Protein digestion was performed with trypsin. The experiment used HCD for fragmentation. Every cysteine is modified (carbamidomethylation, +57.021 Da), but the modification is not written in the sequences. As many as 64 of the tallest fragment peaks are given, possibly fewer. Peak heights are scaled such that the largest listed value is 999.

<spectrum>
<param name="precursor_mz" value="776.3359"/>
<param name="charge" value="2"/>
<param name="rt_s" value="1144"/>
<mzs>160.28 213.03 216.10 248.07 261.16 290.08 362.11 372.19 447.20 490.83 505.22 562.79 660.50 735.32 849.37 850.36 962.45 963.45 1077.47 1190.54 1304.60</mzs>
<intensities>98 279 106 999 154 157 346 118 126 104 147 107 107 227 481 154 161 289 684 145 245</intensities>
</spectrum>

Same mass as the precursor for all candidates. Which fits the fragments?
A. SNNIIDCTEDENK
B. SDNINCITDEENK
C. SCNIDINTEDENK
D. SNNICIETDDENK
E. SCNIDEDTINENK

Option C: SCNIDINTEDENK. For the b and y ions, the match counts are 3 for A, 2 for B, 10 for C, 3 for D and 7 for E.

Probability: 0.99
Annotated peaks:
| m/z | ion |
|---|---|
| 261.16 | y2+ |
| 505.22 | y4+ |
| 735.32 | y6+ |
| 849.37 | y7+ |
| 962.45 | y8+ |
| 1077.47 | y9+ |
| 1190.54 | y10+ |
| 1304.60 | y11+ |
| 248.07 | b2+ |
| 362.11 | b3+ |
| 216.10 | internal-NT |